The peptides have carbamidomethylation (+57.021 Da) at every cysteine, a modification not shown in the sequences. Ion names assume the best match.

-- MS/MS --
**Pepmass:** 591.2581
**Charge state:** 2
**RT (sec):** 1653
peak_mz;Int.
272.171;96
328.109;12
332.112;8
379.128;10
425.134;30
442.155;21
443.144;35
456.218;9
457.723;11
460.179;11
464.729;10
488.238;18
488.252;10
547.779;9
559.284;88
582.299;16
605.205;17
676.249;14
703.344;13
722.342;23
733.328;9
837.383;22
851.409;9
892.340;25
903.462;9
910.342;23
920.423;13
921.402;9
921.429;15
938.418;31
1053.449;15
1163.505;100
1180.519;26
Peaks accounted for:
ion	m/z
y2 +PR	272.171
y4 +TD	488.252
y5 +A	559.284
y6 +Y	722.342
y7 +D	837.383
y8 +T	938.418
y9 +D	1053.449
b8	910.342
y8-18	920.423
y8-17	921.402
b3-17	328.109
b4-18	442.155
b4-17	443.144
b6-18	676.249
b8-18	892.340
y8-18+i	921.429
Rank 1: QDTDYATDPR (prob. 0.99)
Monoisotopic mass: 1180.4996 Da | Precursor mass error: +1.7 ppm | Matched intensity: 59% | Bond coverage: 7 of 9 | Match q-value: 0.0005 | Observed mass: 1180.502 Da | Order taken from the database: T7-D8, P9-R10

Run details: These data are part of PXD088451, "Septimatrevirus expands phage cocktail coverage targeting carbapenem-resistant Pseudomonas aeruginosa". enzyme=trypsin. The instrument was timsTOF HT.